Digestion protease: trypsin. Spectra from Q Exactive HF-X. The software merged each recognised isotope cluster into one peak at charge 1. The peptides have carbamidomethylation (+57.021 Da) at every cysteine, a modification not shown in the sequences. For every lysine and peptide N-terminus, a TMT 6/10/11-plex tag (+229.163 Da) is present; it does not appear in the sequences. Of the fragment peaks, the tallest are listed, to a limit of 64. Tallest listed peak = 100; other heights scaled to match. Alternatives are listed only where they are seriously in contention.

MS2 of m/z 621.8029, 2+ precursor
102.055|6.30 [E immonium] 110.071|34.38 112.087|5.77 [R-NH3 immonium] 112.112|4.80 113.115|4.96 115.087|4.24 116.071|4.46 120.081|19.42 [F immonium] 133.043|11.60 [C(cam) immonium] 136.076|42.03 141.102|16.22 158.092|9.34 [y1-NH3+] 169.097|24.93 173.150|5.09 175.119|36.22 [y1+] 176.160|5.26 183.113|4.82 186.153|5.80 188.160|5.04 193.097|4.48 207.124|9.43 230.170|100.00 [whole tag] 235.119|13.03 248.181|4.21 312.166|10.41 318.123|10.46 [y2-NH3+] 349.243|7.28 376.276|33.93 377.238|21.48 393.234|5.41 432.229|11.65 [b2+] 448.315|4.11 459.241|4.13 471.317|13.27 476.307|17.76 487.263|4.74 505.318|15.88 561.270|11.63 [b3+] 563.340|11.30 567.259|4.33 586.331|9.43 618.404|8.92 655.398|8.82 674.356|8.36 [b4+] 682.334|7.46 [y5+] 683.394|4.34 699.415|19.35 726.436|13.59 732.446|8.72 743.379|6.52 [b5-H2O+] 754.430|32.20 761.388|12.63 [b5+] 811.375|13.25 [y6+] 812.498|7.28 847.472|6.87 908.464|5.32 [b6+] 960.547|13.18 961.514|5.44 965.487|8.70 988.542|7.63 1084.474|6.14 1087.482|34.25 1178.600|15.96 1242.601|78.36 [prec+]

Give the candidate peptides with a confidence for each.
SDELSFCR
Probability: 99%